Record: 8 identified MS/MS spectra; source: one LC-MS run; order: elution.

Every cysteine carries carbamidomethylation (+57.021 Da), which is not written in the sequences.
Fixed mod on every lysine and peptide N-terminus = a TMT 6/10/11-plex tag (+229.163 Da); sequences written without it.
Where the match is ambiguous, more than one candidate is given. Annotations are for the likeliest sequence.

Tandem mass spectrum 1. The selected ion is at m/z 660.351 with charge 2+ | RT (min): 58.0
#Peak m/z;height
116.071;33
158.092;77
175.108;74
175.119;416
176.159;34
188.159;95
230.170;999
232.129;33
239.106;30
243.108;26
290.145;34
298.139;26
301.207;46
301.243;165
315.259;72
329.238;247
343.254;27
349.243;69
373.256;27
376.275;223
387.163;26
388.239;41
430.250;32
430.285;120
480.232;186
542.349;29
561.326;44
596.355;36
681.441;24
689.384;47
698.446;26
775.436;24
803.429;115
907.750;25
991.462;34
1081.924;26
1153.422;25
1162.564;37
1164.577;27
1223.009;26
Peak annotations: 175.119: y1 | 290.145: y2 | 991.462: y8 | 329.238: b1 | 430.285: b2 | 561.326: b3 | 689.384: b4 | 803.429: b5 | 158.092: y1-NH3 | 387.163: y3-NH3 | 301.243: a1 | 775.436: a5 | 230.170: cleaved tag
Rank 1: VTMQNLNDR [95%]
Order taken from the database: L6-N7

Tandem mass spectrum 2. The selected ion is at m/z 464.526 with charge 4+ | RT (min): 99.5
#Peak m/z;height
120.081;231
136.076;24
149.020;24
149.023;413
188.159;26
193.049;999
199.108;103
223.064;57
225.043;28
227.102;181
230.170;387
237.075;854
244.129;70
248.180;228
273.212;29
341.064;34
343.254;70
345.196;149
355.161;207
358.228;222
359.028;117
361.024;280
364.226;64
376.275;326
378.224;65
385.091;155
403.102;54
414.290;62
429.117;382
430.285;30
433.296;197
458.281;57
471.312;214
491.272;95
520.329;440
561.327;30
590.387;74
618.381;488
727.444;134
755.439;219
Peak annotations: 376.275: y1 | 433.296: y2 | 520.329: y3 | 358.228: b1 | 471.312: b2 | 618.381: b3 | 755.439: b4 | 378.224: b4^2 | 491.272: b6^2 | 590.387: a3 | 727.444: a4 | 355.161: PEQ internal | 120.081: imm F | 230.170: cleaved tag
Rank 1: QLFHPEQLISGK [99%]
Order taken from the database: P5-E6, Q7-I9

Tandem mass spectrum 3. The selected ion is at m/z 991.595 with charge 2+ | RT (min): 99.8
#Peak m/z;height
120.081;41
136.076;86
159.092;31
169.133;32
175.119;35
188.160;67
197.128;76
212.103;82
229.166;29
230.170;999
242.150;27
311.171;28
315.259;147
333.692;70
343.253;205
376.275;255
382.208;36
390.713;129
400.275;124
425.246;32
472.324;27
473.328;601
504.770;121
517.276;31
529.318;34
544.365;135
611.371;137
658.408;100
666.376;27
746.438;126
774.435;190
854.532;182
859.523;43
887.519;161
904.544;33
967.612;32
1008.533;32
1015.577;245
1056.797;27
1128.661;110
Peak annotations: 376.275: y1 | 473.328: y2 | 544.365: y3 | 658.408: y4 | 854.532: y6 | 967.612: y7 | 343.253: b1 | 400.275: b2 | 611.371: b4 | 774.435: b5 | 887.519: b6 | 1015.577: b7 | 1128.661: b8 | 315.259: a1 | 746.438: a5 | 859.523: a6 | 169.133: PV-CO internal | 197.128: PV internal | 212.103: PN internal | 242.150: LQ internal | 311.171: PVN internal | 382.208: PVNA internal | 136.076: imm Y | 230.170: cleaved tag
Rank 1: LGPNYLQLPVNAPK [99%]
Order taken from the database: P3-N4, P9-V10

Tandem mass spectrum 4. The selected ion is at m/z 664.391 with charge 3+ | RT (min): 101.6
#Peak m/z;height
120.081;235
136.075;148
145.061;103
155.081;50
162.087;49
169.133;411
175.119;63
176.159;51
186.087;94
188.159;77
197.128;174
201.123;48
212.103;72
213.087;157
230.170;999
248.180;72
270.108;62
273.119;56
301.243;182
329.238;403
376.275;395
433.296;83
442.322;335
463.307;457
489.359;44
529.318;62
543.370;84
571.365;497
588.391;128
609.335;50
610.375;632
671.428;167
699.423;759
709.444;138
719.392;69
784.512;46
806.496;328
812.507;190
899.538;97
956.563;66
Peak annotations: 376.275: y1 | 463.307: y2 | 610.375: y3 | 709.444: y4 | 806.496: y5 | 329.238: b1 | 442.322: b2 | 571.365: b3 | 699.423: b4 | 812.507: b5 | 899.538: b6 | 956.563: b7 | 301.243: a1 | 543.370: a3 | 671.428: a4 | 784.512: a5 | 145.061: SG internal | 169.133: PV-CO internal | 186.087: GQ internal | 197.128: PV internal | 201.123: LS internal | 273.119: SGQ internal | 120.081: imm F | 230.170: cleaved tag
Rank 1: VLEQLSGQTPVFSK [99%]
Order taken from the database: Q8-T9

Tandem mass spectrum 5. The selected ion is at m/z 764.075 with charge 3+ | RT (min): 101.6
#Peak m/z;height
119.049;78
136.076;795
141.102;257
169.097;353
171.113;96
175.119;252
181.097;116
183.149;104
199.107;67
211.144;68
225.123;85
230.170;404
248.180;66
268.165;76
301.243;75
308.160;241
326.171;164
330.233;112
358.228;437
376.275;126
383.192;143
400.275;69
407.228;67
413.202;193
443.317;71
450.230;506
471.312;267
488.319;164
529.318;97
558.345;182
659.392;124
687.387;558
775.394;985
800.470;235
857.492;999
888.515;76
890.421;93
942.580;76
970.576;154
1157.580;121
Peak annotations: 175.119: y1 | 450.230: y4 | 775.394: y7 | 890.421: y8 | 1157.580: y11 | 358.228: b1 | 471.312: b2 | 558.345: b3 | 687.387: b4 | 800.470: b5 | 857.492: b6 | 970.576: b7 | 330.233: a1 | 443.317: a2 | 659.392: a4 | 942.580: a7 | 141.102: PA-CO internal | 169.097: PA internal | 171.113: LG internal | 183.149: PL-CO internal | 211.144: PL internal | 268.165: PAV internal | 326.171: DPL internal | 383.192: PAVD internal | 413.202: PLDS internal | 136.076: imm Y | 230.170: cleaved tag
Rank 1: QISELGIYPAVDPLDSTSR [99%]
Order taken from the database: P9-V11, P13-D15, S16-S18

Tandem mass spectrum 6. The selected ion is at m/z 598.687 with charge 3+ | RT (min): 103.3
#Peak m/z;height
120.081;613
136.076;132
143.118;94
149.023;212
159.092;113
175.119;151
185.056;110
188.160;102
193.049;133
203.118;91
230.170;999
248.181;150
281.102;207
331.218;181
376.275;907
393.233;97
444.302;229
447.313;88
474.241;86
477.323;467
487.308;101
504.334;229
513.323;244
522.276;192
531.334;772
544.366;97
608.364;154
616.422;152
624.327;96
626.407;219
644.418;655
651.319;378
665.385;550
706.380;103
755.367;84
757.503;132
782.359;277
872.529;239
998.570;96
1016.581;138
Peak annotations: 376.275: y1 | 477.323: y2 | 608.364: y3 | 665.385: y4 | 331.218: b1 | 444.302: b2 | 531.334: b3 | 644.418: b4 | 757.503: b5 | 872.529: b6 | 1016.581: b8 | 513.323: b3-H2O | 626.407: b4-H2O | 998.570: b8-H2O | 616.422: a4 | 230.170: cleaved tag
Rank 1: TLSIIDSGIGMTK [99%]
Order taken from the database: S7-G8

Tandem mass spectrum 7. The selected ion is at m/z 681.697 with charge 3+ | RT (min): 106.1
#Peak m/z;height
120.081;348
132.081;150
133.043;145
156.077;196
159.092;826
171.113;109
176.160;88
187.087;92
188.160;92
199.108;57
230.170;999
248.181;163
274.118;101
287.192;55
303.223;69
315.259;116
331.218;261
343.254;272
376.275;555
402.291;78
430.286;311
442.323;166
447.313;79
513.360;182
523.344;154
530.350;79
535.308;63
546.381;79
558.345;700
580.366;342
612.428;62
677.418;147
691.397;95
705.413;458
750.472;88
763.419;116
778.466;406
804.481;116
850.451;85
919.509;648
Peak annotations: 376.275: y1 | 523.344: y2 | 580.366: y3 | 778.466: y5 | 331.218: b1 | 430.286: b2 | 558.345: b3 | 705.413: b4 | 804.481: b5 | 919.509: b6 | 303.223: a1 | 402.291: a2 | 530.350: a3 | 677.418: a4 | 171.113: PT-CO internal | 199.108: PT internal | 120.081: imm F | 133.043: imm C(cam) | 159.092: imm W | 230.170: cleaved tag
Rank 1: TVQFVDWCPTGFK [99%]
Order taken from the database: W7-C8, P9-T10

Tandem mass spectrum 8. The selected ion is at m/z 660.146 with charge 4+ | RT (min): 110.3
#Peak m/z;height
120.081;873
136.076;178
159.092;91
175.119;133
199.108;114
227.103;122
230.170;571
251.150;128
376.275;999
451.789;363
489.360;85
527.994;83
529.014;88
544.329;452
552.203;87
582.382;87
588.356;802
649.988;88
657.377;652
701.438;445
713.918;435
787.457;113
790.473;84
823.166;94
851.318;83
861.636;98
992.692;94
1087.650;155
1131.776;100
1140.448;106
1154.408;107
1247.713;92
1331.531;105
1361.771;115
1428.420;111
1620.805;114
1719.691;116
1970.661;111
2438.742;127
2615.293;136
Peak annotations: 376.275: y1 | 588.356: y3 | 701.438: y4 | 451.789: b4^2 | 1087.650: b6 | 544.329: b6^2 | 657.377: b8^2 | 713.918: b9^2 | 787.457: b10^2 | 199.108: PE-CO internal | 227.103: PE internal | 251.150: IH internal | 120.081: imm F | 230.170: cleaved tag
Rank 1: SKLDGQPELFIHIIPDK [99%]
Order taken from the database: S1-D4, G5-Q6, P7-E8, I11-I13, P15-D16

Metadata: Protease used: trypsin. Which instrument and fragmentation? Q Exactive and HCD.